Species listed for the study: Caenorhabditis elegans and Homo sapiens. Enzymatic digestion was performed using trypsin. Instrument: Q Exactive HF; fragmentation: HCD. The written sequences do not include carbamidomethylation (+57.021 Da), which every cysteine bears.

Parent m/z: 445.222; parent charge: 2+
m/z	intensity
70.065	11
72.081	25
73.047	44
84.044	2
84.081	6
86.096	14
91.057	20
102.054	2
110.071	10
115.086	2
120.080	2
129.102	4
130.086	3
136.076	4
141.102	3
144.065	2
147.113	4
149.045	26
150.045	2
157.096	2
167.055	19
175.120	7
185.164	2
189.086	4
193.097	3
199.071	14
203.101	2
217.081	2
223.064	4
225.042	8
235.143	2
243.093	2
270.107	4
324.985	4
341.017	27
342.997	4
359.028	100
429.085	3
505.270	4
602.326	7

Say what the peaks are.
175.12 y1+ | 505.27 y5+ | 602.33 y6+ | 217.08 b2+ | 199.07 b2-H2O+ | 270.11 b3-H2O+ | 189.09 a2+ | 70.07 imm. P | 72.08 imm. V

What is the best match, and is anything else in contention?
1) DTAPSGVSR (firm)

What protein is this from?
Cytochrome c oxidase assembly factor 8 (COA8, Q96IL0, Homo sapiens), residues 49 to 57.

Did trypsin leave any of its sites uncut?
Count: 0.

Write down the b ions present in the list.
b2.